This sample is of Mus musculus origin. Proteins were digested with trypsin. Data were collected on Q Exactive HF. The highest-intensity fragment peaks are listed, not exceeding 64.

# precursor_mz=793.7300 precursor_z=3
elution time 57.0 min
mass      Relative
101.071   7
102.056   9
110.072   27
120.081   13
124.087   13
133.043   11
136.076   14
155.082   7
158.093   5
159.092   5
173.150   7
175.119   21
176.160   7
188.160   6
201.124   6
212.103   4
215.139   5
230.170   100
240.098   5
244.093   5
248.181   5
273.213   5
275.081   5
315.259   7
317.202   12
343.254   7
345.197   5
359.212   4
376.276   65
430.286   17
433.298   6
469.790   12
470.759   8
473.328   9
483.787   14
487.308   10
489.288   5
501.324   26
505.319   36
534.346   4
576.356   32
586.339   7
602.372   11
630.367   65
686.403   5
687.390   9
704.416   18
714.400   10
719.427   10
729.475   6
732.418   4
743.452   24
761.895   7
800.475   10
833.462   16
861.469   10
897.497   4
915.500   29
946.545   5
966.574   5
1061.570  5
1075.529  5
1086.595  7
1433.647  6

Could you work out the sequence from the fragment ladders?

The precursor at m/z 793.7300, charge 3+, has a neutral mass of 2378.168 Da.

y ladder as read from the C-terminus, with water plus a proton (19.018) as the base:
y1 376.276: +357.258 = K(+229.16)
y2 505.319: +129.043 = E
y3 576.356: +71.037 = A
y4 704.416: +128.060 = Q
y5 833.462: +129.046 = E
y6 946.545: +113.083 = L/I
y7 1061.570: +115.025 = D
Between the last y ion and the whole peptide (MH+): 1317.61 = an open gap

b ladder as read from the N-terminus, with a proton (1.007) as the base:
b1 317.202: +316.195 = S with the terminal +229.16
b2 430.286: +113.084 = L/I
b3 501.324: +71.038 = A
b4 630.367: +129.043 = E
b5 743.452: +113.085 = L/I
b6 800.475: +57.023 = G
b7 915.500: +115.025 = D
b8 1075.529: +160.029 = C(+57.02)
b(n) 1433.647: +358.118 = an open gap

b 1075.529 plus y 1061.570 differs from the neutral mass plus two protons by 243.08 = a gap that may be D + Q, or E + N, or G + W (this step gives no order)

The steps fix (tmt)-SLAELGDC(cam)[gap 243.08]DLEQAEK(tmt), where a mass stands for residues that they leave open. I and L are not distinguished.

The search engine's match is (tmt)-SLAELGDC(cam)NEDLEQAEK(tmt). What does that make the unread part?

The gap of 243.08 is NE, calculated 243.086.
Peptide mass: 2378.168 Da (calculated).

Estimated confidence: 0.99
Interpreted peaks: 101.071 -> immonium Q, 102.056 -> immonium E, 133.043 -> immonium C(cam), 230.170 -> intact tag, 244.093 -> internal-NE, 275.081 -> internal-C(cam)N, 317.202 -> b1, 376.276 -> y1, 430.286 -> b2, 473.328 -> a3, 487.308 -> y2-H2O, 501.324 -> b3, 505.319 -> y2, 576.356 -> y3, 602.372 -> a4, 630.367 -> b4, 686.403 -> y4-H2O, 687.390 -> y4-NH3, 704.416 -> y4, 743.452 -> b5, 800.475 -> b6, 833.462 -> y5, 897.497 -> b7-H2O, 915.500 -> b7, 946.545 -> y6, 1061.570 -> y7, 1075.529 -> b8, 1433.647 -> b11